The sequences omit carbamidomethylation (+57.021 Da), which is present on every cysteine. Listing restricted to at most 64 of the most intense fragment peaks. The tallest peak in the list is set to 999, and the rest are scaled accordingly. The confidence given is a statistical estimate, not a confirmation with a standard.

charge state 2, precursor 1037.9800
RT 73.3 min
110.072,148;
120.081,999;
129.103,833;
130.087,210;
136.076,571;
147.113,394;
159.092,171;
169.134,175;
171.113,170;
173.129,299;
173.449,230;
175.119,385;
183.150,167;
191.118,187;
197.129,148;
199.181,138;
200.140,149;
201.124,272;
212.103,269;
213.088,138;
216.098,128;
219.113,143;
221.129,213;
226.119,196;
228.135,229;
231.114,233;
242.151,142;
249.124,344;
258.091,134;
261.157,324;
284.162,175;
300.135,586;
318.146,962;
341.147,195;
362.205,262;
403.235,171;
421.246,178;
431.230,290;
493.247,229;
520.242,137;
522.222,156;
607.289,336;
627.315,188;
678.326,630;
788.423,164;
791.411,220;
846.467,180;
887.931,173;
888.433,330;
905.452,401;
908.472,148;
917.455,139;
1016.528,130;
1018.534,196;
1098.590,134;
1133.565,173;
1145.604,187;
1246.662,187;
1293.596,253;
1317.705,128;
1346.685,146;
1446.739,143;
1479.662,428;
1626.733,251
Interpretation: FTSIFGECDINIANMTNK 0.99
Chemical formula: C89H139N23O30S2
Precursor error: -2.2 ppm
Explained intensity: 57%
Cleavages seen: 14 of 17
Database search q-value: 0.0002
Measured neutral mass: 2073.945 Da
Order taken from the database: F1-T2, S3-I4, G6-E7
Peak annotations: 147.113 = y1 | 261.157 = y2 | 362.205 = y3 | 493.247 = y4 | 607.289 = y5 | 678.326 = y6 | 791.411 = y7 | 905.452 = y8 | 1018.534 = y9 | 1133.565 = y10 | 1293.596 = y11 | 1479.662 = y13 | 1626.733 = y14 | 249.124 = b2 | 129.103 = y1-H2O | 130.087 = y1-NH3 | 888.433 = y8-NH3 | 231.114 = b2-H2O | 318.146 = b3-H2O | 431.230 = b4-H2O | 221.129 = a2 | 173.129 = internal SI-CO | 200.140 = internal IN-CO | 201.124 = internal SI | 216.098 = internal TN | 228.135 = internal IN | 120.081 = imm. F

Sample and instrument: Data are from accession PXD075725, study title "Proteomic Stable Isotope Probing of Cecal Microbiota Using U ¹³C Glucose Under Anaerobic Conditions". Sample details: organism: mouse cecal microbiota; treatment: 100% U-13C glucose labelling; medium: deoxygenated M9 medium with 0.3 g/L sodium thioglycolate; setting: anaerobic incubation. Cleaved with trypsin. Mass spectrometer Orbitrap Fusion Lumos, fragmentation HCD.